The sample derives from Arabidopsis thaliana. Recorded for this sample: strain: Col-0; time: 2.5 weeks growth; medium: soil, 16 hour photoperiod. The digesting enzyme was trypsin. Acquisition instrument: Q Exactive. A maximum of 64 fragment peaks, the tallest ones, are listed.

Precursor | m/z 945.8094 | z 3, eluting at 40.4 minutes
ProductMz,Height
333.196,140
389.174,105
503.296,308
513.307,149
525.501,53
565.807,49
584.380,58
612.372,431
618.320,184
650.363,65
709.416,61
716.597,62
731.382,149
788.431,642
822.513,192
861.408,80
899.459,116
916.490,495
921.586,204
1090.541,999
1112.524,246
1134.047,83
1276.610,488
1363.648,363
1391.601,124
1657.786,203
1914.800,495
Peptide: VDKGLVPLVGSYDESWC[Propionamide]QGLDGLASR 0.40
Ion assignments: 1090.541 -> y10, 788.431 -> y8, 916.490 -> y9, 1914.800 -> y17, 1276.610 -> y11, 612.372 -> b6, 1363.648 -> y12, 503.296 -> y5, 1112.524 -> y20++, 921.586 -> b9, 822.513 -> b8, 618.320 -> y6, 513.307 -> b5, 899.459 -> y9-NH3, 709.416 -> b7, 584.380 -> a6